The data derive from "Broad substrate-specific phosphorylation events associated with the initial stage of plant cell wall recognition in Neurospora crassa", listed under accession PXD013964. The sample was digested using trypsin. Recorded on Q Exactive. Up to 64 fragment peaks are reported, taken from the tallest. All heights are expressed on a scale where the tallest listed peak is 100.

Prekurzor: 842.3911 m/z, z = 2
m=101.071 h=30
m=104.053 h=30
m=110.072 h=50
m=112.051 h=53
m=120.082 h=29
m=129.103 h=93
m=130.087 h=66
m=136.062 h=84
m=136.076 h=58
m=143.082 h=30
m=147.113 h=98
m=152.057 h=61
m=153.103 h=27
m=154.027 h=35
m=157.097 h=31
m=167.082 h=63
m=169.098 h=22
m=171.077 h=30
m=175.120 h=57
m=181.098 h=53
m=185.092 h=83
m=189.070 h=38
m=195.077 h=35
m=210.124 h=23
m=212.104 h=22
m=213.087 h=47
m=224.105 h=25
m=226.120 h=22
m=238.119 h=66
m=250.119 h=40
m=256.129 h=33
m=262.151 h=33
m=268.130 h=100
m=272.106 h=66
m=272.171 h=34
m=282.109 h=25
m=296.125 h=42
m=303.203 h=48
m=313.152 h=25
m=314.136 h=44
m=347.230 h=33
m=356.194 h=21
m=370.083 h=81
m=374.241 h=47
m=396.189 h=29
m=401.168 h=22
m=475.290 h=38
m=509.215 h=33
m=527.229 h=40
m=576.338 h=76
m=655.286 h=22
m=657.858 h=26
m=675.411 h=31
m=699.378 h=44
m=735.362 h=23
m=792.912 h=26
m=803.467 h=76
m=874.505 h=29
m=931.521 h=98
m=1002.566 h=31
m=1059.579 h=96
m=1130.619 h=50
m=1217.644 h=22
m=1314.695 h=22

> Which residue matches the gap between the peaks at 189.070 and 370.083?
The peaks are 181.013 apart, matching threonine (T) with phosphorylation with residue mass 181.014.

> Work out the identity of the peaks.
y1 147.113
y3 303.203
y4 374.241
y5 475.290
y6 576.338
y7 675.411
y9 803.467
y10 874.505
y11 931.521
y12 1002.566
y13 1059.579
y14 1130.619
y15 1217.644
y16 1314.695
y16++ 657.858
b2 189.070
b3 370.083
y1-H2O 129.103
y1-NH3 130.087
y17-H3PO4++ 699.378
b3-H3PO4 272.106
b6-H3PO4 527.229
b8-H3PO4 655.286
int GV 157.097
int PS-H2O 167.082
int PS 185.092
int PSA-H2O 238.119
int PSA 256.129
int PSAG 313.152
immonium M 104.053

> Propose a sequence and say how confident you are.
{"MGT[+79.9663]PSAGAGAGAVTTAGVK": "99%"}